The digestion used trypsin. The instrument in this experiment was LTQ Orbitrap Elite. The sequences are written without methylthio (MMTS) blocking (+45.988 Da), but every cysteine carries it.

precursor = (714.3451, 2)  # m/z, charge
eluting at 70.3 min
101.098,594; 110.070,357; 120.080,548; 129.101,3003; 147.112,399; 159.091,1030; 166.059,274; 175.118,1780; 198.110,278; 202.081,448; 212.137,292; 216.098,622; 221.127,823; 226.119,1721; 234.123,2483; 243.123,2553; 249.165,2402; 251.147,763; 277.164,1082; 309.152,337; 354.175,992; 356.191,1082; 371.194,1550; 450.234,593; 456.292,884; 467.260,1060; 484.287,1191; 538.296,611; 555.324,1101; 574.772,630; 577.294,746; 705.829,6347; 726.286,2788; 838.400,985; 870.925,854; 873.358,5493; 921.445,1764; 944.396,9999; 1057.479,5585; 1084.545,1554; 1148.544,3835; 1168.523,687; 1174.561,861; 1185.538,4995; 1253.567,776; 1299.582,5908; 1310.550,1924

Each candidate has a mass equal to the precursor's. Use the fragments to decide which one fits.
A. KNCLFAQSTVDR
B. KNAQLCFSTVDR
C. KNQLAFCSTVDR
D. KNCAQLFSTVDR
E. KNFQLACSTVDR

KNQLAFCSTVDR, candidate C.

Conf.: secure, 99%
Peak labels: y1+ +R (175.118) | y5+ (577.294) | y6+ +C (726.286) | y7+ +F (873.358) | y8+ +A (944.396) | y9+ +L (1057.479) | y10+ +Q (1185.538) | y11+ +N (1299.582) | b4+ (484.287) | b5+ +A (555.324) | b11+ (1253.567) | b2-NH3+ (226.119) | b3-NH3+ (354.175) | b4-NH3+ (467.260) | b5-NH3+ (538.296) | a4+ (456.292) | parent-NH3++ (705.829) | internal NQL (356.191) | Imm-F (120.080)